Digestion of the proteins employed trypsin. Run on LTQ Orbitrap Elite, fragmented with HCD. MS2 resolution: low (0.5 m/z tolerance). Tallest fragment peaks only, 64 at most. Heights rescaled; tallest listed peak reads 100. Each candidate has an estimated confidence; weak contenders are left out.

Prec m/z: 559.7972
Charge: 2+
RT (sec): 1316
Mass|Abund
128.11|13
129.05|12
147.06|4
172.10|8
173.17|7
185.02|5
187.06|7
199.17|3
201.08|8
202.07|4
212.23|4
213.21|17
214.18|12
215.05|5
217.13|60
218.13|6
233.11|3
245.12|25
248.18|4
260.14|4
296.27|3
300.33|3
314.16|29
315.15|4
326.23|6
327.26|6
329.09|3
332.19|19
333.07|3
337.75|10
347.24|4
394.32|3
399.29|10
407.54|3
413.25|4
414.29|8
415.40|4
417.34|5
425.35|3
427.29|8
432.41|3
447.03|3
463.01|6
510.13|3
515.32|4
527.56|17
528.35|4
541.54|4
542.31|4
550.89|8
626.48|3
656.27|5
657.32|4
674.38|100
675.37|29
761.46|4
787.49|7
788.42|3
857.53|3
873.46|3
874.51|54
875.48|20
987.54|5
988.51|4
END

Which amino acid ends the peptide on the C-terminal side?
K, that is, lysine.

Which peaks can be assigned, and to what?
y1+ +K 147.06, y7+ 674.38, y7++ 337.75, y8+ +I 787.49, y8++ 394.32, y9+ +S 874.51, y10+ +L 987.54, b2+ +ML 245.12, b3+ +S 332.19, b5+ +IP 542.31, y2-NH3+ 201.08, y9-NH3+ 857.53, b3-H2O+ 314.16, b4-H2O+ 427.29, a2+ 217.13, a4+ 417.34, a9+ 873.46, precursor-H2O++ 550.89, y7+ isotope 675.37, y8+ isotope 788.42, y9+ isotope 875.48

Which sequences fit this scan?
MLSIPNGSTAK (99%)

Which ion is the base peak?
The ion observed at m/z 674.38 is y7+. It represents the last 7 residues (PNGSTAK), charge 1+.

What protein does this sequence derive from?
Uncharacterized protein (Ccel_3336, B8I1J0, Ruminiclostridium cellulolyticum), residues 65 to 75.